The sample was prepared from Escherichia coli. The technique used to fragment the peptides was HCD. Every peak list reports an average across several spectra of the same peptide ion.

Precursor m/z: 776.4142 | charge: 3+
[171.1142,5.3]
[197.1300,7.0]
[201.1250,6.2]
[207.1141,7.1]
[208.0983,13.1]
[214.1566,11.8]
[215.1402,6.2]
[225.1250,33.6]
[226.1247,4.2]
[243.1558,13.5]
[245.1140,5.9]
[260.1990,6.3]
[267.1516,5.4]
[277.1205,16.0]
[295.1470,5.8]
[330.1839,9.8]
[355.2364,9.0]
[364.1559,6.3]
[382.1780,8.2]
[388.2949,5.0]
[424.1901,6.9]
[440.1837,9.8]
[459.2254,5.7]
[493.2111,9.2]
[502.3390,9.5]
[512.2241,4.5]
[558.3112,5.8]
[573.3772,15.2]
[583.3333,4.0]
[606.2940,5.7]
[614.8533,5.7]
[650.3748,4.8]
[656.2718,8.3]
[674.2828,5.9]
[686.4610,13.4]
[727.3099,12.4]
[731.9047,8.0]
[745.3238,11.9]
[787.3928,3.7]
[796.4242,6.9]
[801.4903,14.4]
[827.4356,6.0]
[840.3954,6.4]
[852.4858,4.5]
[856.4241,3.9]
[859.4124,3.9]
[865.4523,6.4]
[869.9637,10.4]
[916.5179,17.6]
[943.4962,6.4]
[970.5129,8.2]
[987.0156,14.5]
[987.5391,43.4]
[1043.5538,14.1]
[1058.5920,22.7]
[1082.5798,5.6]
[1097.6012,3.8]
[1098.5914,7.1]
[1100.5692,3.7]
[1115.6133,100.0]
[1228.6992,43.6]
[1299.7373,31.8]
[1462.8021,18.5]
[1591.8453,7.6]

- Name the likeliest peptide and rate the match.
  LQISFFEYALGAADDIANKIK [0.99]

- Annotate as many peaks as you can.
  260.20	y2
388.29	y3
502.34	y4
573.38	y5
686.46	y6
801.49	y7
916.52	y8
1058.59	y10
1115.61	y11
558.31	y11^2+
1228.70	y12
614.85	y12^2+
1299.74	y13
650.37	y13^2+
1462.80	y14
731.90	y14^2+
1591.85	y15
796.42	y15^2+
869.96	y16^2+
943.50	y17^2+
987.02	y18^2+
1043.55	y19^2+
355.24	b3
865.45	b7
1097.60	y11-H2O
1098.59	y11-NH3
225.13	b2-NH3
214.16	a2
171.11	LG internal
201.13	IS internal
267.15	FF-CO internal
277.12	FE internal
295.15	FF internal
364.16	EYA internal
382.18	SFF internal
424.19	FFE internal
440.18	FEY internal
226.12	b2-NH3 isotope

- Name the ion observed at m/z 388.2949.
  The signal at m/z 388.2949 is annotated y3: the last 3 residues (KIK), charge 1+.

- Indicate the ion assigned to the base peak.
  It is y11 at m/z 1115.6133: the last 11 residues (GAADDIANKIK), charge 1+.

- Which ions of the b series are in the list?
  b3 and b7.